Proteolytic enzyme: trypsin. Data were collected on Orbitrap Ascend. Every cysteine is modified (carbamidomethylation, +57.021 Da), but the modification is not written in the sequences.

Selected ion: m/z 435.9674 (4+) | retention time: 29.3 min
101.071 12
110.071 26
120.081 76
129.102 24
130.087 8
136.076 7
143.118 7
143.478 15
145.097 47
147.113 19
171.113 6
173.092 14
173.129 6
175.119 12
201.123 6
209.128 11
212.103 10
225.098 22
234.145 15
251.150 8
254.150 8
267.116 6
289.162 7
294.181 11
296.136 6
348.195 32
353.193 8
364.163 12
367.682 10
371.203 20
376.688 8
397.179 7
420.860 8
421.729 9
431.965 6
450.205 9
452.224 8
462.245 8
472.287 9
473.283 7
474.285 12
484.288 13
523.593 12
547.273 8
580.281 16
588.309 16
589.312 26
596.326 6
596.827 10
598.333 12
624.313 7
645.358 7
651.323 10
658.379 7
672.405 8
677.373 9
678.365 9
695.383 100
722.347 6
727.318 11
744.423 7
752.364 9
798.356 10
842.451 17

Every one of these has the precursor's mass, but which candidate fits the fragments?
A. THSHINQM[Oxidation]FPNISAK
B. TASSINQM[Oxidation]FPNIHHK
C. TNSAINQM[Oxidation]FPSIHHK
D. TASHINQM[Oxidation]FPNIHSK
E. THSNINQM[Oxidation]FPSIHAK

Candidate D.

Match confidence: secure, 99%
Matched peaks:
y6: 695.383
Imm-F: 120.081
a2: 145.097
y6++: 348.195
Imm-H: 110.071
y1-H2O: 129.102
int SH: 225.098
y3: 371.203
y1: 147.113
y7: 842.451
y2: 234.145
b2: 173.092
y4: 484.288
Imm-Q: 101.071
y5: 598.333
y13+++: 523.593
int PN: 212.103
b7-H2O++: 367.682
b7: 752.364
y7++: 421.729
y6-H2O: 677.373
b8++: 450.205
b7++: 376.688
y3-H2O: 353.193
int PNIH: 462.245
y1-NH3: 130.087
y14+++: 547.273
int SHIN: 452.224
int HI: 251.150
b6: 624.313
b4: 397.179
int ASH: 296.136